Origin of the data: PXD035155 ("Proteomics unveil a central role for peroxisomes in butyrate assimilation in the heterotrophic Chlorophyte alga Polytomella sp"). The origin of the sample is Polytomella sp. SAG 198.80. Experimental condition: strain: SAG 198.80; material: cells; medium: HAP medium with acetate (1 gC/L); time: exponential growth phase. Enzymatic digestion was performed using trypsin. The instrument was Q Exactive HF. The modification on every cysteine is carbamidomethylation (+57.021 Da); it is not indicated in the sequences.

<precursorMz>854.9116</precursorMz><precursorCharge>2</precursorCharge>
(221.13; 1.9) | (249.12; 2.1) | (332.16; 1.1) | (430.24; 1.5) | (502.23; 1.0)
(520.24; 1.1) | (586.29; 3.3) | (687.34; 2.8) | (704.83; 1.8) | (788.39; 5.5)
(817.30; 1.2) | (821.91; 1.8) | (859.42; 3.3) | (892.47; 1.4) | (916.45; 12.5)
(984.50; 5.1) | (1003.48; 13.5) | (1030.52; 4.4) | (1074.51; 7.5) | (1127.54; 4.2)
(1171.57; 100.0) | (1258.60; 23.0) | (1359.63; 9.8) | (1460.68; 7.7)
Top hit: TFTTSPASGATGAEGTPR
P(correct): 99%
Mods: none
Mass error: +1.3 ppm
Bonds covered: 11 of 17
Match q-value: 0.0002
Residues whose order the peaks leave open: T1-F2, G12-E14, G15-R18
Peak labels:
ion	m/z
a2	221.13
b2	249.12
b3-18	332.16
y4	430.24
b5-18	520.24
y13^2	586.29
y7	687.34
y8	788.39
y9	859.42
y10	916.45
y11	1003.48
y12	1074.51
y13	1171.57
y14	1258.60
y15	1359.63
y16	1460.68